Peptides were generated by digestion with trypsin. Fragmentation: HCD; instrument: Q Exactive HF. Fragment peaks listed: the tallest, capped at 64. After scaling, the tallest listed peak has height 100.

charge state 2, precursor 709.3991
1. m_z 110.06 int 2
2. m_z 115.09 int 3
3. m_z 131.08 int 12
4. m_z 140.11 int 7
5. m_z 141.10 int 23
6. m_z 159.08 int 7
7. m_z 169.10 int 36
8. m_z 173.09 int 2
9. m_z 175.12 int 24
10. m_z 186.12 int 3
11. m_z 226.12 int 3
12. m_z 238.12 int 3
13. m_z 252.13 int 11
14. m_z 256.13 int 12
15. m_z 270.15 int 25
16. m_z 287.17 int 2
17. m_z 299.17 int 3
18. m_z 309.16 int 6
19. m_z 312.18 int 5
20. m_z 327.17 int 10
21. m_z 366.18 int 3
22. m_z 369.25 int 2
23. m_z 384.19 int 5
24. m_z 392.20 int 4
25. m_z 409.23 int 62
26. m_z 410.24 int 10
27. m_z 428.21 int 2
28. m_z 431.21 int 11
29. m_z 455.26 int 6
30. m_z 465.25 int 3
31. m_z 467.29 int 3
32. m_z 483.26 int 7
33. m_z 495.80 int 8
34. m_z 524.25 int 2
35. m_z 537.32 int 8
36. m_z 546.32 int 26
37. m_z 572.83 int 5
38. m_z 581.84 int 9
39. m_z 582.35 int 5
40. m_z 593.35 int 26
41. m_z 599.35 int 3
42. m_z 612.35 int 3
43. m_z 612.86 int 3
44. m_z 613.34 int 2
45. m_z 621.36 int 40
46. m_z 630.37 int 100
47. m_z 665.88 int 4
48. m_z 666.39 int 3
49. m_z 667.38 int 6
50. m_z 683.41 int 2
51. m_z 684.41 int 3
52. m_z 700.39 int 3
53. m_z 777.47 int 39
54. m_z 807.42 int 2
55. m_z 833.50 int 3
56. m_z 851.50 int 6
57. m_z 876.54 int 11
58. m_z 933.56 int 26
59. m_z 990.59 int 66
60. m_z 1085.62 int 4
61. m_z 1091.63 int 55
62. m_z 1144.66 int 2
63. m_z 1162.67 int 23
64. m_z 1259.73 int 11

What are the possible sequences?
SAPATGGVK[Propionyl]K[Propionyl]PHR (90%)

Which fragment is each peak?
630.37 y11++, 990.59 y8, 409.23 y3, 1091.63 y9, 621.36 y11-H2O++, 777.47 y5, 169.10 int AP, 546.32 y9++, 933.56 y7, 593.35 y4, 270.15 int PAT, 175.12 y1, 141.10 int AP-CO, 1162.67 y10, 256.13 b3, 131.08 a2, 1259.73 y11, 252.13 int PAT-H2O, 876.54 y6, 327.17 b4, 581.84 y10++, 495.80 y8++, 537.32 y9-H2O++, 483.26 int PATGGV, 159.08 b2, 309.16 b4-H2O, 384.19 int PATGG, 312.18 y2, 572.83 y10-H2O++, 392.20 y3-NH3, 665.88 y12++, 700.39 prec-H2O++, 238.12 b3-H2O, 467.29 y7++, 299.17 a4, 428.21 b5, 1144.66 y10-H2O, 173.09 int AT, 613.34 b12-H2O++, 369.25 int K[Propionyl]K[Propionyl], 524.25 b7-H2O